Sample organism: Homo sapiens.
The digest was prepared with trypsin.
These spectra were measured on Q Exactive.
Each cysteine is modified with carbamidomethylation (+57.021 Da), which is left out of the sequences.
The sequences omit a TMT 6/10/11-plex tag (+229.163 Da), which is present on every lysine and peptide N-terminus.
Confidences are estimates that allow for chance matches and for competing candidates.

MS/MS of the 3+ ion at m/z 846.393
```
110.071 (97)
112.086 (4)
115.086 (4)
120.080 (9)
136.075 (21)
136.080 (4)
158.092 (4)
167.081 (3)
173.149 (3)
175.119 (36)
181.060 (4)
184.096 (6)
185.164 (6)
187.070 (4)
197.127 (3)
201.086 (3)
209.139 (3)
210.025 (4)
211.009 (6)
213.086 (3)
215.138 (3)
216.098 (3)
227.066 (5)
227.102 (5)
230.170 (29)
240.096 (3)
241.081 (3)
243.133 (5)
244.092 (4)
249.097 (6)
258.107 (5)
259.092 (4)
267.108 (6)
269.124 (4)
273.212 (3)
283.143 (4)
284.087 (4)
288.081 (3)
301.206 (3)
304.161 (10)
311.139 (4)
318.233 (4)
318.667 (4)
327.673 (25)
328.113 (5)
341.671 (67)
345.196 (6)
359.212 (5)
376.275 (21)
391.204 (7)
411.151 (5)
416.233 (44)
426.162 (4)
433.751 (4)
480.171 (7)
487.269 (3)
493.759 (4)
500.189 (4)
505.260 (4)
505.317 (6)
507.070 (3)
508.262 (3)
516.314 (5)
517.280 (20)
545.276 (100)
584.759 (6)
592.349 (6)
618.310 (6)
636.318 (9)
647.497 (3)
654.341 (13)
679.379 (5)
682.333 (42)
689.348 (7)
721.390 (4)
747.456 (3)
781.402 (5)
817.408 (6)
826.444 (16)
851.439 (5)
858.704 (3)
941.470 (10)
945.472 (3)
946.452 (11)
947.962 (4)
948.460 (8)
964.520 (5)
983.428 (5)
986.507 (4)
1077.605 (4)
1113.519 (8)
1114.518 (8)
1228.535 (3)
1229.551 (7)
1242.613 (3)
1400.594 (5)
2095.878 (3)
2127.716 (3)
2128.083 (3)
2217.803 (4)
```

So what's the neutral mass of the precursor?
First m/z − 1.00728, then × 3: 2536.157 Da.

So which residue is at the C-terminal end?
Arginine, symbol R.

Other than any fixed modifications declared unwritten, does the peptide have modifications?
Yes (deamidation on N14).

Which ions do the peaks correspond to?
175.119  y1
304.161  y2
516.314  y4
679.379  y5
826.444  y6
941.470  y7
1113.519  y9
1228.535  y10
1400.594  y12
301.206  b1
416.233  b2
545.276  b3
682.333  b4
341.671  b4++
781.402  b5
391.204  b5++
505.260  b7++
158.092  y1-NH3
273.212  a1
517.280  a3
654.341  a4
215.138  IE-CO internal
216.098  DQ-CO internal
243.133  IE internal
244.092  DQ internal
249.097  EH-H2O internal
267.108  EH internal
283.143  FY-CO internal
288.081  GDD internal
311.139  FY internal
426.162  N(deam)FY internal
110.071  immonium H
112.086  immonium R-NH3
120.080  immonium F
136.075  immonium Y
230.170  whole tag
1114.518  y9 iso1

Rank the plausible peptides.
ADEHVIDQGDDGDN(deam)FYVIER [99%]

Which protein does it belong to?
cAMP-dependent protein kinase type II-alpha regulatory subunit (PRKAR2A, P13861), residues 162 to 181.

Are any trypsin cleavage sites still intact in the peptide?
The peptide contains none.